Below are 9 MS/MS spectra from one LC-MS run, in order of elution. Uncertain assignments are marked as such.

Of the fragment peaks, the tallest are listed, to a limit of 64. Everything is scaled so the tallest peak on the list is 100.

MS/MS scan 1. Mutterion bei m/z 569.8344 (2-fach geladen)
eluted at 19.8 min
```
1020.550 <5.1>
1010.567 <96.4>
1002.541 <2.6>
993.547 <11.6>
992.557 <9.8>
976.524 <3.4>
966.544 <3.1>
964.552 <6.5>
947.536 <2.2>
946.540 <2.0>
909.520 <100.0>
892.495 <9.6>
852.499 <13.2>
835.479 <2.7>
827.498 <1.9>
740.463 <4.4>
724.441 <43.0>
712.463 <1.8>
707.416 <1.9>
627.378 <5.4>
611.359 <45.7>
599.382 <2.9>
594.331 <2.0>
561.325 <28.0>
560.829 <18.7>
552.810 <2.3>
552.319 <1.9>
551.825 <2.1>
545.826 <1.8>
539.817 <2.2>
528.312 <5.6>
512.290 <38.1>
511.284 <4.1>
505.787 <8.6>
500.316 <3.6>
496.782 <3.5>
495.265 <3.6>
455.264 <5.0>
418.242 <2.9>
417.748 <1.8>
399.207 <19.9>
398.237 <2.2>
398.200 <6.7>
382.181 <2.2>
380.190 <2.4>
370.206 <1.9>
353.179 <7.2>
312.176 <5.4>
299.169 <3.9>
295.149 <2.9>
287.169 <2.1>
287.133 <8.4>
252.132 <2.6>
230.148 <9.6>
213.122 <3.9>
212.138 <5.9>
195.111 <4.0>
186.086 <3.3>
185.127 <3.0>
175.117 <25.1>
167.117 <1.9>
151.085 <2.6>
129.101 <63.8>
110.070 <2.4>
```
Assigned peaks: 175.12 [y1]; 312.18 [y2]; 399.21 [y3]; 512.29 [y4]; 611.36 [y5]; 724.44 [y6]; 852.50 [y7]; 909.52 [y8]; 455.26 [y8++]; 1010.57 [y9]; 505.79 [y9++]; 230.15 [b2]; 287.17 [b3]; 528.31 [b5]; 627.38 [b6]; 740.46 [b7]; 827.50 [b8]; 964.55 [b9]; 295.15 [y2-NH3]; 382.18 [y3-NH3]; 495.27 [y4-NH3]; 594.33 [y5-NH3]; 707.42 [y6-NH3]; 835.48 [y7-NH3]; 417.75 [y7-H2O++]; 418.24 [y7-NH3++]; 892.50 [y8-NH3]; 992.56 [y9-H2O]; 993.55 [y9-NH3]; 496.78 [y9-H2O++]; 212.14 [b2-H2O]; 213.12 [b2-NH3]; 398.20 [b4-NH3]; 511.28 [b5-NH3]; 946.54 [b9-H2O]; 500.32 [a5]; 599.38 [a6]; 712.46 [a7]; 560.83 [parent-H2O++]; 561.33 [parent-NH3++]; 186.09 [int GQ]; 287.13 [int TGQ]; 299.17 [int GQL]; 398.24 [int GQLV]; 110.07 [Imm-H]; 947.54 [b9-H2O iso1]
Possible identities:
- KTGQLVLSHR [firm]
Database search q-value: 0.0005

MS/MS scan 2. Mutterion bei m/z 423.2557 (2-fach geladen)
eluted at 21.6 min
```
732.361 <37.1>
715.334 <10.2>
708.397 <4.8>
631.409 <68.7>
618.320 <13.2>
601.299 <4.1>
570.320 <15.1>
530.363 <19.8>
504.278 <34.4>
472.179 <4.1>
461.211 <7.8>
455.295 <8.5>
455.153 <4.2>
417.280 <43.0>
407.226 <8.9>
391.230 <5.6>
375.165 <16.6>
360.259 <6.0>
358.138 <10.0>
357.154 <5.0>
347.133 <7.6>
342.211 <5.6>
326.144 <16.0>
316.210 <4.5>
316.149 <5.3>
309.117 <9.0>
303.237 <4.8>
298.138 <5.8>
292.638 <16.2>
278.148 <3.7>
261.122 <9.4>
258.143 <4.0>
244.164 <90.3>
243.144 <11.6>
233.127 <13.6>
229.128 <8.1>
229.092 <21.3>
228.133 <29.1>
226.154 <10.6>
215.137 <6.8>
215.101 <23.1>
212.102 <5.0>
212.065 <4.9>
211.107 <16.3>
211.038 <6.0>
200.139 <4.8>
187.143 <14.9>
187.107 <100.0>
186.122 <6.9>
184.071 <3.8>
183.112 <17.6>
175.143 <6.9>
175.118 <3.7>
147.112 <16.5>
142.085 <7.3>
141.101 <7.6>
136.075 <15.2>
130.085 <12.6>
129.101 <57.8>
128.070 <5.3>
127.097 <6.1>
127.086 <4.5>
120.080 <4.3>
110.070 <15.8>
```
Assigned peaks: 147.11 [y1]; 303.24 [y2]; 360.26 [y3]; 417.28 [y4]; 530.36 [y5]; 631.41 [y6]; 316.21 [y6++]; 215.10 [b2]; 316.15 [b3]; 129.10 [y1-H2O]; 130.09 [y1-NH3]; 298.14 [b3-H2O]; 187.11 [a2]; 228.13 [int IGG]
Possible identities:
- DVTIGGK[Dimethyl]K [good]
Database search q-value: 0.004

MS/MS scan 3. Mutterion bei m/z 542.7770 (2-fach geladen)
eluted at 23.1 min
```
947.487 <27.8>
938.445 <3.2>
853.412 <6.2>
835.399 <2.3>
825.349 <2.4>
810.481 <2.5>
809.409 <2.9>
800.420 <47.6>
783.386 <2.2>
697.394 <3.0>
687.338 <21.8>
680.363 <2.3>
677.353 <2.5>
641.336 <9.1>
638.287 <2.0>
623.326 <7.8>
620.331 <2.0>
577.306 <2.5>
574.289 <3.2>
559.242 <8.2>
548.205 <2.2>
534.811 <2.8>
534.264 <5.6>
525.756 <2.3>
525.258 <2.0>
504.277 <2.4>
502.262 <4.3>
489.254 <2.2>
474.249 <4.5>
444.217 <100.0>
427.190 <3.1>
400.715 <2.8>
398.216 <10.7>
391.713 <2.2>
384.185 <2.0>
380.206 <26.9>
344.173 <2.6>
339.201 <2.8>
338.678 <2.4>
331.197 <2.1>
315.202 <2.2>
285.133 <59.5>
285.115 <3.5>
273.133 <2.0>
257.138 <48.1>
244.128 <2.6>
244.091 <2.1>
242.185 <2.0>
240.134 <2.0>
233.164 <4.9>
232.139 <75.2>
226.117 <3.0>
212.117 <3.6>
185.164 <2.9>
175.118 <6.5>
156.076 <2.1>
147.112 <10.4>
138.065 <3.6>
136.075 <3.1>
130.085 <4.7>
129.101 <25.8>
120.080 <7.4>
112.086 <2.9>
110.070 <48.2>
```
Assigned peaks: 175.12 [y1]; 232.14 [y2]; 444.22 [y4]; 559.24 [y5]; 687.34 [y6]; 344.17 [y6++]; 800.42 [y7]; 400.72 [y7++]; 947.49 [y8]; 474.25 [y8++]; 285.13 [b2]; 398.22 [b3]; 641.34 [b5]; 853.41 [b7]; 427.19 [y4-NH3]; 783.39 [y7-NH3]; 391.71 [y7-H2O++]; 380.21 [b3-H2O]; 623.33 [b5-H2O]; 835.40 [b7-H2O]; 257.14 [a2]; 534.26 [parent-NH3++]; 242.19 [int IK]; 244.13 [int KD]; 504.28 [int FIKD]; 110.07 [Imm-H]; 112.09 [Imm-R-NH3]; 120.08 [Imm-F]
Possible identities:
- HFIKDPDGR [firm]
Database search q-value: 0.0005

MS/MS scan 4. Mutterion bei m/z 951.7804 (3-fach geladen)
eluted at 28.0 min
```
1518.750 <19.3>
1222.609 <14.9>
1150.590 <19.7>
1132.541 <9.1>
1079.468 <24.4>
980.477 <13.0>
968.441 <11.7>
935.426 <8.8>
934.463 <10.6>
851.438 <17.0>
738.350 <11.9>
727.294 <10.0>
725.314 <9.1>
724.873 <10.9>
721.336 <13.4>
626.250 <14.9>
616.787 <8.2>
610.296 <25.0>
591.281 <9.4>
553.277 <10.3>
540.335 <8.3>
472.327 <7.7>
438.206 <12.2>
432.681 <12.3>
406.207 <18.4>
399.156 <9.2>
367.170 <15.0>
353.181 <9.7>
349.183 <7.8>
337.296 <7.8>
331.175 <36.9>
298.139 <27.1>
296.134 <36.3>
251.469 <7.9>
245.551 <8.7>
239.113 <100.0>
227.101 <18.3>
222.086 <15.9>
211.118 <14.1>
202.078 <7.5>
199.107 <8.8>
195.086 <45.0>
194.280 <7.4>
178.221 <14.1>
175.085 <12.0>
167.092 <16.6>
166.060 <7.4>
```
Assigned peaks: 349.18 [y2]; 406.21 [y3]; 553.28 [y4]; 610.30 [y5]; 738.35 [y6]; 851.44 [y7]; 980.48 [y8]; 1150.59 [y10]; 1518.75 [y14]; 239.11 [b2]; 296.13 [b3]; 367.17 [b4]; 438.21 [b5]; 727.29 [b8]; 432.68 [b9++]; 331.18 [y2-H2O]; 721.34 [y6-NH3]; 175.09 [b4-H2O++]; 211.12 [a2]; 167.09 [int HG-CO]; 195.09 [int HG]; 199.11 [int EP-CO]; 227.10 [int EP]; 298.14 [int PEA]
Possible identities:
- THGAASSDHVDKEPEAAGLELQGFGW[Oxidation]K [fair]

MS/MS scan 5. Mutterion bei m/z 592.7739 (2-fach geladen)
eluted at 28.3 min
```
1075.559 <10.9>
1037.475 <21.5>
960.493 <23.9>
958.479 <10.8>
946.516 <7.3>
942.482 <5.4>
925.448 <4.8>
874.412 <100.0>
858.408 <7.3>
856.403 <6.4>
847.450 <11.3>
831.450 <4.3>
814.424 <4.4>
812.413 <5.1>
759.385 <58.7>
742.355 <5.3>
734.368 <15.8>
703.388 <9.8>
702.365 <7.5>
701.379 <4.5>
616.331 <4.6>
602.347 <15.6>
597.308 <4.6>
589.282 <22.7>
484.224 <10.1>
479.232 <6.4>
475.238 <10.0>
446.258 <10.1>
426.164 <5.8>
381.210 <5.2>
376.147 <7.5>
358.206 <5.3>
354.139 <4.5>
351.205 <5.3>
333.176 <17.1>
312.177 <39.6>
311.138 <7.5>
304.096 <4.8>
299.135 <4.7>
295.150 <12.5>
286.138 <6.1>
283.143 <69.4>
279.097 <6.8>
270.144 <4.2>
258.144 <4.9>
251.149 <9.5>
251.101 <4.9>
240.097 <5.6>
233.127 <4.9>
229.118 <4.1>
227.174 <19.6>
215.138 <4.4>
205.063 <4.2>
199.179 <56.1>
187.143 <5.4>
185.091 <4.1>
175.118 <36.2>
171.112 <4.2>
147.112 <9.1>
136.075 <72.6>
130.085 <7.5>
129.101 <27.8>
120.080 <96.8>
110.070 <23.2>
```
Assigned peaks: 175.12 [y1]; 475.24 [y3]; 589.28 [y4]; 702.37 [y5]; 759.39 [y6]; 874.41 [y7]; 1037.48 [y8]; 311.14 [b2]; 426.16 [b3]; 742.36 [y6-NH3]; 856.40 [y7-H2O]; 283.14 [a2]; 171.11 [int GL]; 251.10 [int YD-CO]; 279.10 [int YD]; 286.14 [int DGL]; 110.07 [Imm-H]; 120.08 [Imm-F]; 136.08 [Imm-Y]
Possible identities:
- FYDGLNFH[Oxidation]R [tentative]

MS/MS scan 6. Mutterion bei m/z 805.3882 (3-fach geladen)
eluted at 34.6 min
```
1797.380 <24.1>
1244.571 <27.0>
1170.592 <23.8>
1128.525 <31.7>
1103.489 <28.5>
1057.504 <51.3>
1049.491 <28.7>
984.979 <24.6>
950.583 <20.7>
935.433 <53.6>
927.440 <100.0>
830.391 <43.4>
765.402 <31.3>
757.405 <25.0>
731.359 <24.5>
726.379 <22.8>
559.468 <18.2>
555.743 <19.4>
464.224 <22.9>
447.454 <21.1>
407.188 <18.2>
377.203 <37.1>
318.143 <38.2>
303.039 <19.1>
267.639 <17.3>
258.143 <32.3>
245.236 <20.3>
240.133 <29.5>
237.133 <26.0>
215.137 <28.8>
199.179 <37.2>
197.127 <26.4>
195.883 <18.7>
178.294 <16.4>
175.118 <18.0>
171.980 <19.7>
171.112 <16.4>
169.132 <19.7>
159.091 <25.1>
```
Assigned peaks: -
Possible identities: no confident match

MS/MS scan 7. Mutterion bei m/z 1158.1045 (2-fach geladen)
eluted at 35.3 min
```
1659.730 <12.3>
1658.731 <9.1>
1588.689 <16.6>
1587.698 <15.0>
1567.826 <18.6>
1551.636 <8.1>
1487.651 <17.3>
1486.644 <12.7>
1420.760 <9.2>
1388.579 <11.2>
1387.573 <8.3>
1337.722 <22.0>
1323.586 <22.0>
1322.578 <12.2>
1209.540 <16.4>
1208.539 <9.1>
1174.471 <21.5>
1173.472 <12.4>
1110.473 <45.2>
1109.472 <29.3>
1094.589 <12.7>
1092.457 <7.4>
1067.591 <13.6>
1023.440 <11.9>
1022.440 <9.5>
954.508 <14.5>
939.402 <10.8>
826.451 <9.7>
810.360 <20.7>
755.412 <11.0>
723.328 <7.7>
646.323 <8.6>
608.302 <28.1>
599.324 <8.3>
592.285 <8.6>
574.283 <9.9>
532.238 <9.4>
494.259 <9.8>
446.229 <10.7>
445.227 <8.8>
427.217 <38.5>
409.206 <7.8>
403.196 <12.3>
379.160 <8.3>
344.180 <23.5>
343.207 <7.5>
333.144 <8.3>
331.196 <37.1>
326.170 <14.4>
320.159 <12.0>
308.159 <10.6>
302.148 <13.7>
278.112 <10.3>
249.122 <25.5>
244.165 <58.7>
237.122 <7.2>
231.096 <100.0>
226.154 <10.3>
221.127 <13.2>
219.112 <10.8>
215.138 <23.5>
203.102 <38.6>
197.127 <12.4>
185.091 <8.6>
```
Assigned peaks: 343.21 [y3]; 599.32 [y6]; 755.41 [y8]; 826.45 [y9]; 954.51 [y10]; 1067.59 [y11]; 1337.72 [y14]; 1420.76 [y15-CH4SO]; 1567.83 [y16-CH4SO]
Possible identities:
- KLVDEVFM[Oxidation]GNVIQAGVGQAPAR [good]
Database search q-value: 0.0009

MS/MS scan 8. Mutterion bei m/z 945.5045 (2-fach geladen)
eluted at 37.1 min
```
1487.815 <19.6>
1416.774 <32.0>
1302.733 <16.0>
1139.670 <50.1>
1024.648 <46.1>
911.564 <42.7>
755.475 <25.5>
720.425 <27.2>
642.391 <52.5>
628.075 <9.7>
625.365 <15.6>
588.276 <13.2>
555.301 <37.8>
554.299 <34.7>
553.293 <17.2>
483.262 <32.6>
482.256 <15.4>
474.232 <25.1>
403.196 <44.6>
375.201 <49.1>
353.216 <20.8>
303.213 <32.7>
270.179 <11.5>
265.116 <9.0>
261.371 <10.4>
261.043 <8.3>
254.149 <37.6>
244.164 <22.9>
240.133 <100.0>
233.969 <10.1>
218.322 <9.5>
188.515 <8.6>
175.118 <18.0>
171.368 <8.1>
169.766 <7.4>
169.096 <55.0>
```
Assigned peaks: 175.12 [y1]; 303.21 [y2]; 642.39 [y5]; 755.48 [y6]; 911.56 [y8]; 1024.65 [y9]; 1139.67 [y10]; 1302.73 [y11]; 1416.77 [y12]; 1487.82 [y13]; 169.10 [b2]; 240.13 [b3]; 403.20 [b4]; 474.23 [b5]; 588.28 [b6]; 625.37 [y5-NH3]; 375.20 [a4]; 270.18 [int LGV]
Possible identities:
- [Delta:H(2)C(2)]-AAAYANYDLGVLPIEKR [good]
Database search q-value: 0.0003

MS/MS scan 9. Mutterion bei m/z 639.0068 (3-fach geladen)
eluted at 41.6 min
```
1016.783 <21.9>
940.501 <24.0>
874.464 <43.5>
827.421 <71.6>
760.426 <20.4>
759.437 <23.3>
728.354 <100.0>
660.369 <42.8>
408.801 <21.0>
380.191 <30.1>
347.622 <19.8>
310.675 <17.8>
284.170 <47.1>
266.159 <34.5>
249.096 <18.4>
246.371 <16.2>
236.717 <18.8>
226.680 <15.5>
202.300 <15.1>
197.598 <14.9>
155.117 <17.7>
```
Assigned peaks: 284.17 [y2]; 728.35 [y6]; 827.42 [y7]; 940.50 [y8]; 155.12 [b1]; 660.37 [b6]; 759.44 [b7]; 874.46 [b8]; 266.16 [y2-H2O]; 380.19 [int LEH]
Possible identities:
- [Delta:H(2)C(2)]-KLTFSGVDTLVSDLEHK [good]
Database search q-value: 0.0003

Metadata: Derived from Flavobacterium johnsoniae UW101. Recorded for this sample: strain: UW101; material: soluble fraction; extract: SDS-PAGE gel bands, trypsin digest. The digesting enzyme was trypsin. For these measurements the instrument was Orbitrap Fusion Lumos.